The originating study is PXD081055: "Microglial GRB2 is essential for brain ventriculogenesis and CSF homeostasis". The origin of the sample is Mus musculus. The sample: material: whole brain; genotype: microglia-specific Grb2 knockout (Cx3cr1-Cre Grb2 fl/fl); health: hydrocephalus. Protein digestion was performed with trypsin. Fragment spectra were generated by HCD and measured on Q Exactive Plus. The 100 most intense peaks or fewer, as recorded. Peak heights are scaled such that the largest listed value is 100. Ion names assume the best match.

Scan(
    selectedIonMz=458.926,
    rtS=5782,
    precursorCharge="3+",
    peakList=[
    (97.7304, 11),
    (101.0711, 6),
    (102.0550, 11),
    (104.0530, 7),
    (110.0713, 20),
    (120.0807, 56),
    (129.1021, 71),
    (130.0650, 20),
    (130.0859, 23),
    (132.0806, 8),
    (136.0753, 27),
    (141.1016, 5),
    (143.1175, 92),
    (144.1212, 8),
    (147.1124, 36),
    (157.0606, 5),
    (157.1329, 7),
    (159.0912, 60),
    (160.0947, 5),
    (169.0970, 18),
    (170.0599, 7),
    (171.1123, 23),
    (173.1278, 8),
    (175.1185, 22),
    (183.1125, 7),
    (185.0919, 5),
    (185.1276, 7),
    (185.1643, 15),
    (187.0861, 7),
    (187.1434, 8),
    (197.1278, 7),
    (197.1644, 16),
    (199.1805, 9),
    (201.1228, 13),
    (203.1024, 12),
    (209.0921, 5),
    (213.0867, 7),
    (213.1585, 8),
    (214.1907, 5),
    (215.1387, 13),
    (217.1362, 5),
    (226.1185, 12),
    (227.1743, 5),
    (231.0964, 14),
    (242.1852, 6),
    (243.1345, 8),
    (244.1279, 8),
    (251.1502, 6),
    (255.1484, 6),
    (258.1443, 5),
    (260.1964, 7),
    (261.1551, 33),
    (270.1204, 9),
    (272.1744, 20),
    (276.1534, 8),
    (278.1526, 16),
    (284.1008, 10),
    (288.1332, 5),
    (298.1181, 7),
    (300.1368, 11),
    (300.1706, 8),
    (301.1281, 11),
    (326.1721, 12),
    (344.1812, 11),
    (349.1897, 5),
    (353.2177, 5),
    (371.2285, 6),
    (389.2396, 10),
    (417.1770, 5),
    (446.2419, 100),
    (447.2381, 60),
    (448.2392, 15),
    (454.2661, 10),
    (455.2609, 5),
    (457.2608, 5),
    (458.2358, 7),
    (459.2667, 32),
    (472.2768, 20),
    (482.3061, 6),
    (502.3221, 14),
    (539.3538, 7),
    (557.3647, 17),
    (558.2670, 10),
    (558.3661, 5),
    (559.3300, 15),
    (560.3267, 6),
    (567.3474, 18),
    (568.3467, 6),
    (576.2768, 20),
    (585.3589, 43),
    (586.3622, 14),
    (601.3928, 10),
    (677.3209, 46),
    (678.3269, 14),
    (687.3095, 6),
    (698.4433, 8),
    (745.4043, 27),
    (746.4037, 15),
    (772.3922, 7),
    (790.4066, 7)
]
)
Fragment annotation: 147.1124 y1 +K, 261.1551 y2 +N, 447.2381 y3 +W, 576.2768 y4 +E, 677.3209 y5 +T, 790.4066 y6 +L, 242.1852 b2 +KI, 371.2285 b3 +E, 472.2768 b4 +T, 585.3589 b5 +L, 698.4433 b6 +L, 129.1021 y1-H2O, 130.0859 y1-NH3, 244.1279 y2-NH3, 558.2670 y4-H2O, 772.3922 y6-H2O, 353.2177 b3-H2O, 454.2661 b4-H2O, 567.3474 b5-H2O, 214.1907 a2, 557.3647 a5, 326.1721 int(IET-H2O), 344.1812 int(IET), 417.1770 int(TEW), 457.2608 int(IETL), 102.0550 imm E, 159.0912 imm W, 160.0947 imm W M+1, 448.2392 y3 M+1, 558.3661 a5 M+1, 568.3467 b5-H2O M+1, 586.3622 b5 M+1, 678.3269 y5 M+1
Likeliest peptide: KIETLLTEWNK
Estimated probability: 0.99
Monoisotopic mass: 1373.7555 Da; Bond coverage: 9 of 10; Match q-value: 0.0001; Neutral mass: 1373.756 Da; Residues the ladder does not order: K1-I2
Probably co-isolated: AVWLPAMK, 2+, precursor 458.26. Ions: 171.1123 b2, 278.1526 y2, 349.1897 y3, 446.2419 y4, 559.3300 y5, 745.4043 y6